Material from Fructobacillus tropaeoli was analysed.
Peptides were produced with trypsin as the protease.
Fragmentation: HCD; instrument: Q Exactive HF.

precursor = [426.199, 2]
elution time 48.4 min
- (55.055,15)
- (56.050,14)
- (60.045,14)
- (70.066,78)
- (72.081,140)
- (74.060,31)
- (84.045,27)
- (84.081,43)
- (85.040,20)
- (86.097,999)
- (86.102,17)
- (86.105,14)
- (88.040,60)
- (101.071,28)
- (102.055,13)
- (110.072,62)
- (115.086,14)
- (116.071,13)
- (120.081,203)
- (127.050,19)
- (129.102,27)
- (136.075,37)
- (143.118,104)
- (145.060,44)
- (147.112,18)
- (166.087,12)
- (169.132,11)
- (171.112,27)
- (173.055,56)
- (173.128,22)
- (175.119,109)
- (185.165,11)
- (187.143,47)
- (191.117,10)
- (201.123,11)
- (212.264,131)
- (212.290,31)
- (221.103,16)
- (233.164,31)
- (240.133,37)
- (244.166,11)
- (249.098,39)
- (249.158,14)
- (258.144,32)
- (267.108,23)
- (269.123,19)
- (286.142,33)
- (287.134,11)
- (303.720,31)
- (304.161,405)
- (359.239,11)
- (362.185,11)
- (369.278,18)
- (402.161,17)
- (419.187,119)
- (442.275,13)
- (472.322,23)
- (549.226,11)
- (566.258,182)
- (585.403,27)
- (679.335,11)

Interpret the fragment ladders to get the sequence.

In neutral form, the 2+ precursor at m/z 426.199 has a mass of 850.383 Da.

We read the y series from the C-terminus, starting from water plus a proton (19.018):
y1 175.119: +156.101 = R
y2 304.161: +129.042 = E
y3 419.187: +115.026 = D
y4 566.258: +147.071 = F
y5 679.335: +113.077 = L/I
Subtract the last y ion from the whole peptide (MH+): 172.06 = tentatively D + G, order unknown

b fragments, read from the N-terminus, starting with one proton (1.007):
b2 173.055: +172.048 = tentatively D + G, order unknown
b3 286.142: +113.087 = L/I

Together the steps give <172.048>LFDER, with each open stretch written as its mass. L stands for leucine or isoleucine, which have the same mass.

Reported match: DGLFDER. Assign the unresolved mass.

- DG: calculated 172.048, observed 172.048
Peptide mass: 850.382 Da (calculated).

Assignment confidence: 0.99
Assigned peaks:
  84.045 Imm-E-H2O
  86.097 Imm-L/I
  88.040 a1
  102.055 Imm-E
  120.081 Imm-F
  143.118 int. GL-CO
  145.060 a2
  171.112 int. GL
  173.055 b2
  175.119 y1
  258.144 a3
  286.142 b3
  287.134 y2-NH3
  304.161 y2
  402.161 y3-NH3
  419.187 y3
  549.226 y4-NH3
  566.258 y4
  679.335 y5